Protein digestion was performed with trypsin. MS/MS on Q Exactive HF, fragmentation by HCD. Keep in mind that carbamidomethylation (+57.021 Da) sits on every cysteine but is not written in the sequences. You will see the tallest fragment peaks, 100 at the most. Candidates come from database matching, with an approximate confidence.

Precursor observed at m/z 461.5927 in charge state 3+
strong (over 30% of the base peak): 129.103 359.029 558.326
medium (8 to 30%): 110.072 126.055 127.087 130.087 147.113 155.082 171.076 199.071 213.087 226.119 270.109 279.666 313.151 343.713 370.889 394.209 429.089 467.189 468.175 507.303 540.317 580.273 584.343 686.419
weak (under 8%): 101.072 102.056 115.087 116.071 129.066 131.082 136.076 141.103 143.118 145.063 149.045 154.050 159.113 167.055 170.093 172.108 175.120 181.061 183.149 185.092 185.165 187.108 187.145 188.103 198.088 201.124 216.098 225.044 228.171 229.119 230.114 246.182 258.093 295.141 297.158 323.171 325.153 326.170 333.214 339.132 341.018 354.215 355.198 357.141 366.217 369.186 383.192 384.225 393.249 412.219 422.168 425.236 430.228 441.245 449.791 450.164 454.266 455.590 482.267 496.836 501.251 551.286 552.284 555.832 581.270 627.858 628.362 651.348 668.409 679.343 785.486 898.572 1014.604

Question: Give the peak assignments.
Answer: 147.113 -> y1 | 246.182 -> y2 | 333.214 -> y3 | 558.326 -> y6 | 279.666 -> y6++ | 686.419 -> y7 | 343.713 -> y7++ | 785.486 -> y8 | 393.249 -> y8++ | 898.572 -> y9 | 449.791 -> y9++ | 129.103 -> y1-H2O | 130.087 -> y1-NH3 | 228.171 -> y2-H2O | 540.317 -> y6-H2O | 668.409 -> y7-H2O | 199.071 -> b2-H2O | 467.189 -> b5-H2O | 468.175 -> b5-NH3 | 580.273 -> b6-H2O | 679.343 -> b7-H2O | 102.056 -> a1 | 455.590 -> precursor-H2O+++ | 198.088 -> GAS-H2O internal | 216.098 -> GAS internal | 226.119 -> PGA internal | 313.151 -> PGAS internal | 354.215 -> KPGA internal | 412.219 -> PGASV internal

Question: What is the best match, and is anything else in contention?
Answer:
- ESGPNLVKPGASVK: secure

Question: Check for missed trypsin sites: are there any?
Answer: Zero.

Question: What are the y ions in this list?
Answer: y1, y2, y3, y6, y7, y8 and y9.

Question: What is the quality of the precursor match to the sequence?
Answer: By calculation the m/z is 461.5928, which means an error of -0.2 ppm.

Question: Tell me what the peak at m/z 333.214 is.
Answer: Assignment for m/z 333.214: y3, i.e. the last 3 residues (SVK), charge 1+.